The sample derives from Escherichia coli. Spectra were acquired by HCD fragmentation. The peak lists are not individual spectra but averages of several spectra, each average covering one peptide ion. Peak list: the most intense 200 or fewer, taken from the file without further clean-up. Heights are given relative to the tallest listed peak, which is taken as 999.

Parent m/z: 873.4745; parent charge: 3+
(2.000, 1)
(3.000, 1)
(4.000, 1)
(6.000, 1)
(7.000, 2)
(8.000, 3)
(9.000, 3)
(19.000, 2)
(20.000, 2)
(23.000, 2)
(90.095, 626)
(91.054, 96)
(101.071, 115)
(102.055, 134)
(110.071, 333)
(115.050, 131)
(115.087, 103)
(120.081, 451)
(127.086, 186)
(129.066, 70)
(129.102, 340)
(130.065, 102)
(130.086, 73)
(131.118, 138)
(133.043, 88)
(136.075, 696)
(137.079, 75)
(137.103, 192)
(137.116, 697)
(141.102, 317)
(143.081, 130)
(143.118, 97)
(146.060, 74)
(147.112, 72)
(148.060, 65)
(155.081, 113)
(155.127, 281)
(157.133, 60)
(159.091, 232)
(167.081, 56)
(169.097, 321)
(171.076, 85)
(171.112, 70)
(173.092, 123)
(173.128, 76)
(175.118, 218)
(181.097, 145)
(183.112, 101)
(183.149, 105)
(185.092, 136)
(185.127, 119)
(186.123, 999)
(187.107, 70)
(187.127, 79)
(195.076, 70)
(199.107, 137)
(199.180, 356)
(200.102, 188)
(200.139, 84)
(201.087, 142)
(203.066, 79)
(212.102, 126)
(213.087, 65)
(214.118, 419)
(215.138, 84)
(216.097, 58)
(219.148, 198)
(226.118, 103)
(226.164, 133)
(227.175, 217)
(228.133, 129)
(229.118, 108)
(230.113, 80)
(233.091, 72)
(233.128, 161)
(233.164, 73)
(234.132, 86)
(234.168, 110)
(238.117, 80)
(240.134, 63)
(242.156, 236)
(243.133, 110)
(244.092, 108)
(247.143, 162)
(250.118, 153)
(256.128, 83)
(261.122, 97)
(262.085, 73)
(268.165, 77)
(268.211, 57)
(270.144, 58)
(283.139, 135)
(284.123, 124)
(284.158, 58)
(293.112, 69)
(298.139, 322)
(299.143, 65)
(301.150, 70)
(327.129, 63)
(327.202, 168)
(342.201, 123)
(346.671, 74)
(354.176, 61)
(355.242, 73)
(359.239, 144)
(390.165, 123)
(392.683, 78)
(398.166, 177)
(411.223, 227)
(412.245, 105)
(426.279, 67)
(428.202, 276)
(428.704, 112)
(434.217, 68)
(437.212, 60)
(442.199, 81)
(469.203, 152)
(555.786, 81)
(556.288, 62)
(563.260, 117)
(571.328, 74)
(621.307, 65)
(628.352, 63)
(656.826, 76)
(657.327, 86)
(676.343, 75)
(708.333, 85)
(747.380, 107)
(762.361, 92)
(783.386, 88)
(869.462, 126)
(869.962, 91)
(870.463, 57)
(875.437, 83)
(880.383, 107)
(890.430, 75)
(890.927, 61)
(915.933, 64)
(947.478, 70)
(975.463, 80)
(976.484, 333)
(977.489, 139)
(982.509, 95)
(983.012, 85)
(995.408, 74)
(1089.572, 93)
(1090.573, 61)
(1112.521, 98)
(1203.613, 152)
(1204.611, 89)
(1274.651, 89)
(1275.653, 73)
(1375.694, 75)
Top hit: LIDSIIPEPLGGAHR[Label:13C(6)15N(4)]NPEAMAASLK[Label:13C(6)15N(2)]
Conf.: tentative
Peak identities: [(102.055, "imm(E)"), (110.071, "imm(H)"), (137.116, "y1-H2O+"), (155.127, "y1+"), (199.180, "a2+"), (227.175, "b2+"), (268.211, "y2+"), (342.201, "b3+"), (355.242, "y3+"), (411.223, "b4-H2O+"), (426.279, "y4+"), (628.352, "y6+"), (869.462, "y17++"), (869.962, "y17++ M+1"), (870.463, "y17++ M+2"), (982.509, "y19++"), (983.012, "y19++ M+1")]